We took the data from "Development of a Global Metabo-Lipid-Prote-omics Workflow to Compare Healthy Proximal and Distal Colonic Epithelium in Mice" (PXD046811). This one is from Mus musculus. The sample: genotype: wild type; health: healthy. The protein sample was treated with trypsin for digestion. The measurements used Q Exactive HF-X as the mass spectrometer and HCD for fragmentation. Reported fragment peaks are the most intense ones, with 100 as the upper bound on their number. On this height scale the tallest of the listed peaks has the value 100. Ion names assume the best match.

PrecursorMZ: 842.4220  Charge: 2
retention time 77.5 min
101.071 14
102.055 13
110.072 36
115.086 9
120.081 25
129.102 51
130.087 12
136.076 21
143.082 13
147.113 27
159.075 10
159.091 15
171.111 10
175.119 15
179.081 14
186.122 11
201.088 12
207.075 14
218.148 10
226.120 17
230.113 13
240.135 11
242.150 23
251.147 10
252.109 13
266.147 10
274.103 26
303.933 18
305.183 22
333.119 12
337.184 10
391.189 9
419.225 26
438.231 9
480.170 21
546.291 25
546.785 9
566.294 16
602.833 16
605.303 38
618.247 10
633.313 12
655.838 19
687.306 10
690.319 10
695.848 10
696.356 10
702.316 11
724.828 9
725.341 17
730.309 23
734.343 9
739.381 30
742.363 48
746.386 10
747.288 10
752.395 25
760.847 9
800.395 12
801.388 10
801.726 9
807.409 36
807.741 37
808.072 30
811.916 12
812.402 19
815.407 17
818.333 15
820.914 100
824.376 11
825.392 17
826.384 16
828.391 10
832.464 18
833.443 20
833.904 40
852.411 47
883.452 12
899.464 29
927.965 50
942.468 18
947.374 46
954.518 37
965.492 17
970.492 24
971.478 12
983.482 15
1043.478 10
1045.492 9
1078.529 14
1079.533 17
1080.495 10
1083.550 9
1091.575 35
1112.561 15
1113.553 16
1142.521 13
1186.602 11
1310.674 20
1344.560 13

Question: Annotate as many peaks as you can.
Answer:
- y1, 147.113
- y2, 218.148
- y3, 305.183
- y4, 419.225
- y5, 605.303
- y6, 742.363
- y8, 954.518
- y9, 1091.575
- y9++, 546.291
- y10++, 602.833
- y13++, 739.381
- b1, 207.075
- b4, 480.170
- b6, 730.309
- b8, 942.468
- b9, 1079.533
- b10++, 633.313
- y1-H2O, 129.102
- y1-NH3, 130.087
- y6-NH3, 725.341
- b3-H2O, 333.119
- b7-H2O, 825.392
- b13-NH3++, 760.847
- a1, 179.081
- a6, 702.316
- precursor-NH3++, 833.904
- int(SGE), 274.103
- imm(E), 102.055
- imm(H), 110.072
- imm(Y), 136.076
- imm(W), 159.091

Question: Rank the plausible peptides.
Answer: (carb)-YSGELHLVHWNSAK
P(correct): 0.90

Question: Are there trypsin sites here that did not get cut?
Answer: Zero missed sites.

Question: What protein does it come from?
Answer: Carbonic anhydrase 1 (Ca1, P13634), residues 115 to 128 (other genes whose proteins hold it: 1).

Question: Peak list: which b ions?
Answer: b1, b4, b6, b8, b9 and b10.

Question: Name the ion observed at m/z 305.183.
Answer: Assignment for m/z 305.183: y3, i.e. the last 3 residues (SAK), charge 1+.